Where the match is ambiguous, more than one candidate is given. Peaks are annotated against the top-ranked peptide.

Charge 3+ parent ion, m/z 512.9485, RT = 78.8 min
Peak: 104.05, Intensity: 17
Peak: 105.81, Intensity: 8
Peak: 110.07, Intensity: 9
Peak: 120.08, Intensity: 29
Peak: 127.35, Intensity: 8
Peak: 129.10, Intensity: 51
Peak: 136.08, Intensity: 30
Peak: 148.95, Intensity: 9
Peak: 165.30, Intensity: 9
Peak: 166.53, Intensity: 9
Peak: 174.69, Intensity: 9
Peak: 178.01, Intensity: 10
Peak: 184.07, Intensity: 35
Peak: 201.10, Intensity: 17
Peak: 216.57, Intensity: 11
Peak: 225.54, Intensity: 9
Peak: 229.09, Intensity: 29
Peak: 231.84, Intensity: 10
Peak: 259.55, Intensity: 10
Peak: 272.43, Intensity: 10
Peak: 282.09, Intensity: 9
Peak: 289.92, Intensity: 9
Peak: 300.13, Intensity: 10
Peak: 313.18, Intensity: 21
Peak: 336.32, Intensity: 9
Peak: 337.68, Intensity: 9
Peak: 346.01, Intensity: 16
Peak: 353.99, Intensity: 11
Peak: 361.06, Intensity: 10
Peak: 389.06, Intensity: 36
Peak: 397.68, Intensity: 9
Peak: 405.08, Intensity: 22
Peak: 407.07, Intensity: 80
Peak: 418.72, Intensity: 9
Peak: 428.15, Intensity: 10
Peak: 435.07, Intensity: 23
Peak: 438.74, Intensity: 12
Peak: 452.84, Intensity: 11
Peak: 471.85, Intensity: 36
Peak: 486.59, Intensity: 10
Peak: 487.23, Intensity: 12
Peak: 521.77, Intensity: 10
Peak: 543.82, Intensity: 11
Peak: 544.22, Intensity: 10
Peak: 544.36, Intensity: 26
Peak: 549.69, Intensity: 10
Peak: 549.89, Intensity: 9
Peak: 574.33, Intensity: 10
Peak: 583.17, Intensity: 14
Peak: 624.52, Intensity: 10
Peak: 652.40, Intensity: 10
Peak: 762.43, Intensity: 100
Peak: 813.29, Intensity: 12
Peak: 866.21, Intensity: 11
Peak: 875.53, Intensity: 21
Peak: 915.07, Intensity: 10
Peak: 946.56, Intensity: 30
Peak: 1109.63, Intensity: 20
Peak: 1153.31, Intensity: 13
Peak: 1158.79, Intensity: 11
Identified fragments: 104.05 imm. M, 136.08 imm. Y, 201.10 a2, 229.09 b2, 300.13 b3, 544.36 y5, 762.43 y7, 946.56 y9, 1109.63 y10
First choice: NNAKYAISMARKIG (0.90)
Modified residues: none
Elemental formula: C66H113N21O19S
Calculated monoisotopic mass: 1535.8242 Da
Mass error: -0.4 ppm
Matched intensity: 27%
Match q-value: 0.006
Neutral mass: 1535.824 Da
Order not shown by the fragments: A6-I7, S8-M9, A10-G14

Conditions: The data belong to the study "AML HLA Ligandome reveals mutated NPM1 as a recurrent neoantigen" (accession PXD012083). Origin (species): Homo sapiens. The sample: material: peripheral blood mononuclear cells; clinical group: acute myeloid leukemia; extract: HLA-bound peptides (immunoprecipitation). No digest: the peptides were measured without adding a protease. The peptide ions were fragmented by HCD.